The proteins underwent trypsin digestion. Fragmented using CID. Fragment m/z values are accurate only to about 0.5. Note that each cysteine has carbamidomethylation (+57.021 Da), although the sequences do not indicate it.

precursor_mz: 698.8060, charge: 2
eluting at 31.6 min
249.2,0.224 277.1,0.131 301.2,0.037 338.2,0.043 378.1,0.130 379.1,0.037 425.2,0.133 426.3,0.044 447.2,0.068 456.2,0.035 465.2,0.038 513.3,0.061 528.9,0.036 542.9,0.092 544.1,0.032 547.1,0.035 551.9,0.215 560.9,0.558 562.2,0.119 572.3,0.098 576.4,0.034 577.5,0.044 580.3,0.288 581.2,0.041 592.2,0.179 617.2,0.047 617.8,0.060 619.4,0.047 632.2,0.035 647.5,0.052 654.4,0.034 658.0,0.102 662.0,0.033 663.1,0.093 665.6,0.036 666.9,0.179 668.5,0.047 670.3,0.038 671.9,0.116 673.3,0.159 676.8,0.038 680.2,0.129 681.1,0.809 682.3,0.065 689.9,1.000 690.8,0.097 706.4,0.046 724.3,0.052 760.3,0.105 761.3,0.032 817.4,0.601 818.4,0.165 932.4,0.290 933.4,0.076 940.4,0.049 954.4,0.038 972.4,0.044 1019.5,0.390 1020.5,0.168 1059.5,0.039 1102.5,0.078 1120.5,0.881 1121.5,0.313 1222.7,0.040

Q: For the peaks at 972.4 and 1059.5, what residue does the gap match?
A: Delta = 87.1; match: serine (S) (residue mass 87.0).

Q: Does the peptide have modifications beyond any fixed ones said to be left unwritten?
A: Yes, as follows: oxidation on M9.

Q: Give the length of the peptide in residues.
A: A total of 12 residues.

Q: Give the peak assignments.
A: y2 (338.2), y3 (425.2), y4 (572.3), y5 (673.3), y6 (760.3), y7 (817.4), y8 (932.4), y9 (1019.5), y10 (1120.5), y10^2 (560.9), b2 (277.1), b3 (378.1), b4 (465.2), b5 (580.3), b7 (724.3), b9 (972.4), b10 (1059.5), y10-H2O (1102.5), y10-H2O^2 (551.9), b4-H2O (447.2), b5-H2O (562.2), b6-H2O (619.4), b7-H2O (706.4), b9-H2O (954.4), a2 (249.2), prec-H2O^2 (689.9), b3 isotope (379.1), y3 isotope (426.3), b5 isotope (581.2), y6 isotope (761.3), y7 isotope (818.4), y8 isotope (933.4), y9 isotope (1020.5), y10 isotope (1121.5)

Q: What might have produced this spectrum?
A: YLTSDGSTM(ox)SYR
Estimated confidence: 99%
Other candidates: -

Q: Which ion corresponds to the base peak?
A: At m/z 689.9 the ion is prec-H2O^2, which denotes the whole peptide after loss of water.